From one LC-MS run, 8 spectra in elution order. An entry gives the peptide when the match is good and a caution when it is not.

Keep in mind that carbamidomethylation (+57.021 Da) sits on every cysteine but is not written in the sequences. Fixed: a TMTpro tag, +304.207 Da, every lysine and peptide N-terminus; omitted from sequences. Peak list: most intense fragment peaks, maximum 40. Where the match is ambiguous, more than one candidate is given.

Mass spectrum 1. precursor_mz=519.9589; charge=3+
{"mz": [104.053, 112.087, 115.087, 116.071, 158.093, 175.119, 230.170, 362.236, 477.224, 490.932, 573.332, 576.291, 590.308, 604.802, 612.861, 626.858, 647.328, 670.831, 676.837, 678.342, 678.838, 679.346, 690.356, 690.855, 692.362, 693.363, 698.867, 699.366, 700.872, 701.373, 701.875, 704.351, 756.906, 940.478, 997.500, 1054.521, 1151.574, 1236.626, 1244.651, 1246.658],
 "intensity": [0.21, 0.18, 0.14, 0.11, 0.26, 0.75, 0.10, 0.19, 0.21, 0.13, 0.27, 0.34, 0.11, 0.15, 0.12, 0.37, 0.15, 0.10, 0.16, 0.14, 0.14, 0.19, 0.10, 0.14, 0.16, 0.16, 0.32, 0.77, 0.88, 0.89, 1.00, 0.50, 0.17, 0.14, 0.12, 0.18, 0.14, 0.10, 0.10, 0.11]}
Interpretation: GPGGPR[Dimethyl]GGLGGGMR, 85%
Mods: dimethylation on R6
Source protein: Ras GTPase-activating protein-binding protein 1 (G3BP1, Q13283)
Assignments:
ion	m/z
y1	175.12
y5	477.22
y6	590.31
y7	647.33
y8	704.35
b1	362.24
b4	573.33
b12++	626.86
y1-NH3	158.09
immonium M	104.05
immonium R-NH3	112.09

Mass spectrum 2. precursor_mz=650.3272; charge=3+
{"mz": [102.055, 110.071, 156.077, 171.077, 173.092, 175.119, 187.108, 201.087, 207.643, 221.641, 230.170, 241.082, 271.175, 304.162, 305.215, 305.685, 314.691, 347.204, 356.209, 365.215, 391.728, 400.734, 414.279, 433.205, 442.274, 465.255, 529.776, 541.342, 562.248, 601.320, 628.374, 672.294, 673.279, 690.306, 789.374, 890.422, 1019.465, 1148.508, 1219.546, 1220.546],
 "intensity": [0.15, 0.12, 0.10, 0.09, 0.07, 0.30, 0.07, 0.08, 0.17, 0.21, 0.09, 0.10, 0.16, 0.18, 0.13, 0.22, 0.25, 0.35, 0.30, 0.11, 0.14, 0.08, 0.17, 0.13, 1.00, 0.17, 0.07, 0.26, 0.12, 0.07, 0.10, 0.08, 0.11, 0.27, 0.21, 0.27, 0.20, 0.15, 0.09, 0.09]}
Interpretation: HVSTAEETVQEEER isolated at M+1, 99%
Mods: only the fixed ones
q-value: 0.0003
Source protein: Sentrin-specific protease 1 (SENP1, Q9P0U3)
Assignments:
ion	m/z
y1	175.12
y2	304.16
y3	433.21
y4	562.25
y5	690.31
y6	789.37
y7	890.42
y8	1019.47
y9	1148.51
y10	1219.55
b1	442.27
b1++	221.64
b2	541.34
b2++	271.18
b3	628.37
b3++	314.69
b4++	365.22
b5++	400.73
b6++	465.26
b7++	529.78
y5-H2O	672.29
y5-NH3	673.28
b3-H2O++	305.69
b4-H2O++	356.21
b5-H2O++	391.73
a1	414.28
internal TA	173.09
internal VS	187.11
internal AE	201.09
immonium E	102.06
immonium H	110.07
whole tag	305.22
y10 isotope	1220.55

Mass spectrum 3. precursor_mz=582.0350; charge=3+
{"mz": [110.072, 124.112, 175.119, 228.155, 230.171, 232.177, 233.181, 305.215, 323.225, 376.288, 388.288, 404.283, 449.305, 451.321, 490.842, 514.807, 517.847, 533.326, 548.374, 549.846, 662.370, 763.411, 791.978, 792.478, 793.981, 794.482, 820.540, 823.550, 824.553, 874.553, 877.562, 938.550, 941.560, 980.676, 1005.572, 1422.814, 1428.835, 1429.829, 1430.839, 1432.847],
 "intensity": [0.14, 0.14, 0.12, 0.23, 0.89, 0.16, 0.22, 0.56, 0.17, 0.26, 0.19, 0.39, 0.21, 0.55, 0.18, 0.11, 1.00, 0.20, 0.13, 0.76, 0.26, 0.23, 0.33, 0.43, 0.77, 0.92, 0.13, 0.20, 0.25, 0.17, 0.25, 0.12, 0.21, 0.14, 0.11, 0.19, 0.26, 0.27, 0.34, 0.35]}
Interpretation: VEETPKK isolated at M+1, 95%
Mods: only the fixed ones
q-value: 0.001
Source protein: Cyclin-K (CCNK, O75909)
Assignments:
ion	m/z
y1	451.32
y3	980.68
y3++	490.84
b1	404.28
b2	533.33
b3	662.37
b4	763.41
a1	376.29
whole tag	305.22

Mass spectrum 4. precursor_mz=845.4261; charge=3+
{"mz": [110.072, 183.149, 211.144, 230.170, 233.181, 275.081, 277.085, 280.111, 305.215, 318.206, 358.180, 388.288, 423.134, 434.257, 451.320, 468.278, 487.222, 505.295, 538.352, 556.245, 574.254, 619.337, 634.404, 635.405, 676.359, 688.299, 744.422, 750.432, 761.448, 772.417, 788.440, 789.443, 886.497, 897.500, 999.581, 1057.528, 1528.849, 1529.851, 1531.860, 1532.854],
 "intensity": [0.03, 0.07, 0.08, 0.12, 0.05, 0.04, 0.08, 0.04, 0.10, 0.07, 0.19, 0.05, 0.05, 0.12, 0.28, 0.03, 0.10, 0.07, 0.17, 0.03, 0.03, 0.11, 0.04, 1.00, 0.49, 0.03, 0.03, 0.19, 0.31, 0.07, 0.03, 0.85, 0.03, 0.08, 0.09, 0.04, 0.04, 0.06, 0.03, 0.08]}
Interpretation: EANGLPIM[Oxidation]ESNCFDPSK isolated at M+1, 98%
Mods: oxidation on M8
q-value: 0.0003
Source protein: NADH dehydrogenase [ubiquinone] 1 beta subcomplex subunit 11, mitochondrial (NDUFB11, Q9NX14)
Assignments:
ion	m/z
y1	451.32
y2	538.35
y3	635.41
y3++	318.21
y4	750.43
y5	897.50
y6	1057.53
b1	434.26
b2	505.30
b3	619.34
b4	676.36
b5	789.44
b6	886.50
b7	999.58
b5-NH3	772.42
a5	761.45
internal LP-CO	183.15
internal LP	211.14
internal NC	275.08
internal M[Oxidation]E	277.09
internal PIM[Oxidation]	358.18
internal CFD	423.13
internal PIM[Oxidation]E	487.22
internal PIM[Oxidation]ES	574.25
internal PIM[Oxidation]ESN	688.30
whole tag	305.22

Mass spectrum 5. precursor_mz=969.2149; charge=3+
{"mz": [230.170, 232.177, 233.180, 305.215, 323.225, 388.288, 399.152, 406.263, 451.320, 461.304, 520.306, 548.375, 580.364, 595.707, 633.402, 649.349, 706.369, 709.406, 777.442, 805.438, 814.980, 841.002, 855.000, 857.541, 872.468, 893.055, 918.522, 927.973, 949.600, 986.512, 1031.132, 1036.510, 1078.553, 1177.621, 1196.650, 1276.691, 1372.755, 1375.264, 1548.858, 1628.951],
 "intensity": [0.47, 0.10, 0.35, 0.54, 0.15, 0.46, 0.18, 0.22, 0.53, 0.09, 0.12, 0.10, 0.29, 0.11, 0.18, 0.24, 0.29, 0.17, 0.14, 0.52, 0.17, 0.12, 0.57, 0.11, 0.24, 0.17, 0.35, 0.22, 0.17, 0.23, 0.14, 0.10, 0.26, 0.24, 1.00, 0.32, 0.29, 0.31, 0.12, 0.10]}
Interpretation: TNEGVLCVVKPLNYEEK isolated at M+1, 99%
Mods: only the fixed ones
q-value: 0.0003
Source protein: Desmocollin-2 (DSC2, Q02487)
Assignments:
ion	m/z
y1	451.32
y2	580.36
y3	709.41
y4	872.47
y5	986.51
y7	1196.65
y8	1628.95
y8++	814.98
b1	406.26
b2	520.31
b3	649.35
b4	706.37
b5	805.44
b6	918.52
b7	1078.55
b8	1177.62
b9	1276.69
b10++	855.00
a5	777.44
whole tag	305.22

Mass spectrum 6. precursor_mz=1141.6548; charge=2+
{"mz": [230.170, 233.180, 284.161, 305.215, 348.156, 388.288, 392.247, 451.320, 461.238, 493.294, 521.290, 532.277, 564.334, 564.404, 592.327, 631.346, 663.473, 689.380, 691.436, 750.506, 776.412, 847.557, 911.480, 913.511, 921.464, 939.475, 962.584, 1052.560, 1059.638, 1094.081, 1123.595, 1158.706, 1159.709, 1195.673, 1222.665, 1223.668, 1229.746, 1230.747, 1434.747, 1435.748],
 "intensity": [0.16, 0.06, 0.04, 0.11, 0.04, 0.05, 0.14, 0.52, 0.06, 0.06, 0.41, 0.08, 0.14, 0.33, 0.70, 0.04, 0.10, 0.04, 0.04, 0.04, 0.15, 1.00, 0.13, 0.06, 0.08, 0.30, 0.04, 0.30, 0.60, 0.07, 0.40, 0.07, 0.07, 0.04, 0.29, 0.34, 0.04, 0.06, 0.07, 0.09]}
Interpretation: SEAPSYIAVPDPSVLK isolated at M+1, 99%
Mods: only the fixed ones
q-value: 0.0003
Source protein: Sex comb on midleg-like protein 2 (SCML2, Q9UQR0)
Assignments:
ion	m/z
y1	451.32
y2	564.40
y3	663.47
y4	750.51
y5	847.56
y6	962.58
y7	1059.64
y8	1158.71
y9	1229.75
b1	392.25
b2	521.29
b3	592.33
b4	689.38
b5	776.41
b6	939.48
b7	1052.56
b8	1123.60
b9	1222.67
b11	1434.75
b6-H2O	921.46
a2	493.29
a3	564.33
a6	911.48
internal PSV	284.16
internal PSY	348.16
internal PSYI	461.24
internal PSYIA	532.28
internal PSYIAV	631.35
whole tag	305.22
y8 isotope	1159.71
b9 isotope	1223.67
y9 isotope	1230.75
b11 isotope	1435.75

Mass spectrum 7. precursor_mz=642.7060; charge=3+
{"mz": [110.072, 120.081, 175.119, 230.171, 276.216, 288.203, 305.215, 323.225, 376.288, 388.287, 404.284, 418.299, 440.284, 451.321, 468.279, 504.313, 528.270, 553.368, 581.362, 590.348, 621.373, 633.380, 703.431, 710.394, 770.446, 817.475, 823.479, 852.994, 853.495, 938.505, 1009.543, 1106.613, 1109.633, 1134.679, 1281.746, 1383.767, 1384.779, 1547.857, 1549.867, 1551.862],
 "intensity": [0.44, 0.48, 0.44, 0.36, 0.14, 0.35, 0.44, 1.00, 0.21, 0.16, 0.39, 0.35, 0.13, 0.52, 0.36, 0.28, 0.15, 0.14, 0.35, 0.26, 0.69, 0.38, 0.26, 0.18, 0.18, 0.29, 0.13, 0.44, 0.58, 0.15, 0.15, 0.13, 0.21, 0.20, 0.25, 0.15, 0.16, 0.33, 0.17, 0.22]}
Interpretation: IDGLNVADIGLHDLR isolated at M+1, 90%
Mods: only the fixed ones
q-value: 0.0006
Source protein: ATP-binding cassette sub-family C member 3 (ABCC3, O15438)
Assignments:
ion	m/z
y1	175.12
y2	288.20
y6	710.39
y7	823.48
y8	938.51
y9	1009.54
b1	418.30
b3	590.35
b4	703.43
b5	817.48
immonium H	110.07
whole tag	305.22

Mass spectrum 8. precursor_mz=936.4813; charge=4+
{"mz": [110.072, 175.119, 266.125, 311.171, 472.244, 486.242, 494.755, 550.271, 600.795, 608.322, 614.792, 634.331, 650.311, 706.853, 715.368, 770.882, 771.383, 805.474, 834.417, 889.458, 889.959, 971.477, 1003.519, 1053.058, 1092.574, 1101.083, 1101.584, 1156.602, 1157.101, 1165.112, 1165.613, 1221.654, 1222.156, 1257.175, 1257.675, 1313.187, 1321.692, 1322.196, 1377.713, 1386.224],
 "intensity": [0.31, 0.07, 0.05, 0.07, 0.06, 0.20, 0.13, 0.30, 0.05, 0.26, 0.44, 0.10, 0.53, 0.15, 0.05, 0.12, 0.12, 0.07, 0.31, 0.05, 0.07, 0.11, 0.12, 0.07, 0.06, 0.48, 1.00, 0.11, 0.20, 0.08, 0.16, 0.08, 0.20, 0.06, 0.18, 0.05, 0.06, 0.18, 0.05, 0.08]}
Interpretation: SSEPEHQEALQPVNLSELESIVTERPQFSR isolated at M+2, 50%; or SSEPEHQEALQPVN[Deamidated]LSELESIVTERPQFSR isolated at M+1, 35%
The extra dalton could be deamidation or an isotope peak.
Source protein: Nesprin-2 (SYNE2, Q8WXH0)
Assignments (top candidate):
ion	m/z
y1	175.12
y5	634.33
y15++	889.46
y19++	1101.08
y20++	1165.11
y21++	1221.65
y22++	1257.18
y23++	1321.69
b3	608.32
b5	834.42
b6	971.48
b6++	486.24
b7++	550.27
b8++	614.79
b9++	650.31
b10++	706.85
b11++	770.88
y9-H2O	1101.58
y19-NH3++	1092.57
y20-NH3++	1156.60
y23-NH3++	1313.19
internal HQ	266.13
internal PVN	311.17
immonium H	110.07
b11++ isotope	771.38
y15++ isotope	889.96
y20-NH3++ isotope	1157.10
y20++ isotope	1165.61
y21++ isotope	1222.16
y22++ isotope	1257.68
y23++ isotope	1322.20

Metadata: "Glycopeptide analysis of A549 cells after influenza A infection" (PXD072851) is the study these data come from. Cells lysed in strong lysis buffer, trypsin digestion, TMT labelling, glycopeptide enrichment with phenylboronic acid beads (glyco proteome), off-line pre-fractionation, nano-LC-MS/MS on Orbitrap (Q Exactive Plus / Exploris 480). The sample: organism: Homo sapiens; influenza A virus; strain: A549; material: cells; fraction: F14. Digestion of the proteins employed trypsin. The data were collected using HCD fragmentation.